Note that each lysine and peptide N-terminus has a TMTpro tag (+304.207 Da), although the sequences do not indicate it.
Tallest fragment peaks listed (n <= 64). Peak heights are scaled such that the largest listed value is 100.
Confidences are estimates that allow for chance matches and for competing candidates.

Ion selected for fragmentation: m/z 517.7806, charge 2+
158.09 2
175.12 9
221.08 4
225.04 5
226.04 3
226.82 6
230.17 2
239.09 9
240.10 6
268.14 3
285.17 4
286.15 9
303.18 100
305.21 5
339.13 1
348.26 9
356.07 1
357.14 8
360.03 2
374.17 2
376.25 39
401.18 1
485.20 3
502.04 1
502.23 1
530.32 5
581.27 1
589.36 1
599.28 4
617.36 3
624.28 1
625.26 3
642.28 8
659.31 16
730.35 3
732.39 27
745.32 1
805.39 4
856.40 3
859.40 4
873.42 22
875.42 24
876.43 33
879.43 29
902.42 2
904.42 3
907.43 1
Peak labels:
- y1, 175.12
- y2, 303.18
- y6, 659.31
- b1, 376.25
- b3, 530.32
- b4, 617.36
- b5, 732.39
- y1-NH3, 158.09
- y2-H2O, 285.17
- y2-NH3, 286.15
- y3-NH3, 401.18
- y6-NH3, 642.28
- a1, 348.26
- a4, 589.36
- int. PGSD, 357.14
- int. PGSDQ, 485.20
- whole tag, 305.21
Sequences that fit: {"APGSDQR": "95%"}
Elemental formula: C36[13C]7H72N12[15N]2O15 | Intensity explained: 57% | Bonds covered: 5 of 6 | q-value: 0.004 | Observed mass: 1033.547 Da | Stretches of unproven order: P2-G3

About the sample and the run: Protein cleavage by trypsin. The mass spectrometer was Orbitrap Fusion Lumos.